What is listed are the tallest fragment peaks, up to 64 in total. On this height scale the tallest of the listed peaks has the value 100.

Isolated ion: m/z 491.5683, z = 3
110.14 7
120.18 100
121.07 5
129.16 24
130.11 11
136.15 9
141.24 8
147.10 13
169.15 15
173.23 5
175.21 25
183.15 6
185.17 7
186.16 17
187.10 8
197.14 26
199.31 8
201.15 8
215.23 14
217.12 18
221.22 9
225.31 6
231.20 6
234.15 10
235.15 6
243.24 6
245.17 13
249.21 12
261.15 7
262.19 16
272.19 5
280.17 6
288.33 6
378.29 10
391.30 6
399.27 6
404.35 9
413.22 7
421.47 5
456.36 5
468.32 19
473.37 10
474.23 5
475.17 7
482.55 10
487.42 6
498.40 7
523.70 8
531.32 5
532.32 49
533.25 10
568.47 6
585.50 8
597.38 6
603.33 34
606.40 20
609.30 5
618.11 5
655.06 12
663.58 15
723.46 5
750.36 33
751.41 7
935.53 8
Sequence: FNFEK[+57.0215]FAGANDR
Probability: 90%
Chemical formula: C66H93N19O20
Mass error: -0.9 ppm
Explained intensity: 50%
Bonds covered: 9 of 11
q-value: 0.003
Identified fragments:
110.14 7 unknown
120.18 100 immonium F
121.07 5 unknown
129.16 24 unknown
130.11 11 unknown
136.15 9 unknown
141.24 8 unknown
147.10 13 unknown
169.15 15 unknown
173.23 5 unknown
175.21 25 y1
183.15 6 unknown
185.17 7 unknown
186.16 17 unknown
187.10 8 unknown
197.14 26 unknown
199.31 8 unknown
201.15 8 unknown
215.23 14 unknown
217.12 18 unknown
221.22 9 unknown
225.31 6 unknown
231.20 6 unknown
234.15 10 a2
235.15 6 unknown
243.24 6 unknown
245.17 13 b2-NH3
249.21 12 unknown
261.15 7 unknown
262.19 16 b2
272.19 5 y2-H2O
280.17 6 unknown
288.33 6 unknown
378.29 10 unknown
391.30 6 b3-H2O
399.27 6 unknown
404.35 9 y3
413.22 7 unknown
421.47 5 unknown
456.36 5 unknown
468.32 19 y8(2+)
473.37 10 unknown
474.23 5 unknown
475.17 7 y4
482.55 10 unknown
487.42 6 unknown
498.40 7 unknown
523.70 8 unknown
531.32 5 unknown
532.32 49 y5
533.25 10 y5+i
568.47 6 unknown
585.50 8 unknown
597.38 6 y10-H2O(2+)
603.33 34 y6
606.40 20 y10(2+)
609.30 5 unknown
618.11 5 unknown
655.06 12 unknown
663.58 15 y11(2+)
723.46 5 b5
750.36 33 y7
751.41 7 y7+i
935.53 8 y8

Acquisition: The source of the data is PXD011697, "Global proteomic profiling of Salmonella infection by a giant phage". Biological source: Salmonella phage SPN3US. Conditions of this sample: material: cells; medium: M9CA medium with glucose. Digestion was done with trypsin. The measurements were made on Orbitrap Fusion Lumos. Fragment masses are of low resolution, good to about 0.5 m/z.